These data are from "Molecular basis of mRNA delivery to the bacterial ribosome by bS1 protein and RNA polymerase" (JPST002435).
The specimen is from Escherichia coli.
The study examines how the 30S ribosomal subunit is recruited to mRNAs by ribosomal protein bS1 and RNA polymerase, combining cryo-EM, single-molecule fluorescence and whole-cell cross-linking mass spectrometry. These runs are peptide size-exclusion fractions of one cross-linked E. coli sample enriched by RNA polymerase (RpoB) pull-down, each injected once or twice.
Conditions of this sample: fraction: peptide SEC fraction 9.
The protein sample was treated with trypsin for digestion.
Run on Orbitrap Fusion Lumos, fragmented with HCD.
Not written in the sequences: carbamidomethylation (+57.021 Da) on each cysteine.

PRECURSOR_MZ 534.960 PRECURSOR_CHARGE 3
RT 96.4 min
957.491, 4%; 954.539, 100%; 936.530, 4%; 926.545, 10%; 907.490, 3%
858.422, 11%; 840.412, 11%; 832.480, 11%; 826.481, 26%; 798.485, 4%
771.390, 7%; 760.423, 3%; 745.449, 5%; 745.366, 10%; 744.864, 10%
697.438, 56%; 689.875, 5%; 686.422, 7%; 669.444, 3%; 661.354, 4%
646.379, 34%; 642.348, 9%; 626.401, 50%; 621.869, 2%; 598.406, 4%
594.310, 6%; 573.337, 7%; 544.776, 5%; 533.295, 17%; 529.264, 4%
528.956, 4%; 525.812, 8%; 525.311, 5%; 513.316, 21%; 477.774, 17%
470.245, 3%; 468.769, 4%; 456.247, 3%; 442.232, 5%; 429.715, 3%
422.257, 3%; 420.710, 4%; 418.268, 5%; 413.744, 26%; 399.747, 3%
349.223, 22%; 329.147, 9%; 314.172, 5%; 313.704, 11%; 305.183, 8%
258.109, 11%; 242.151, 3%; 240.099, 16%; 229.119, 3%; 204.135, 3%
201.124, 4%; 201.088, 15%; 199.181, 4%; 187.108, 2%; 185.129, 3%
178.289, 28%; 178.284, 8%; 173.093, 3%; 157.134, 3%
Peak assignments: y(2) 204.135, y(3) 305.183, y(4) 418.268, y(5) 533.295, y(6) 646.379, y(7) 745.449, y(8) 832.480, b(2) 229.119, b(5) 529.264, b(6) 642.348, b(7) 771.390, b(8) 858.422, b(8)++ 429.715, b(9) 957.491, y(2)-NH3 187.108, b(8)-H2O 840.412, b(8)-H2O++ 420.710, b(9)-H2O++ 470.245, a(2) 201.124, precursor-H2O+++ 528.956
Sequence: DLKGDLESVLDLTGK
Match probability: 99%
Modifications: none
Chemical formula: C69H119N17O26
Calculated mass: 1601.8512 Da
Bonds covered: 10 of 14
From protein: Phenylalanine--tRNA ligase beta subunit (pheT, Q8XE32)
Protein positions: 616-630
Measured neutral mass: 1601.858 Da
Peptide ends: one end was not made by the enzyme
Order not fixed by the main ion series: D1-L2, K3-D5, G14-K15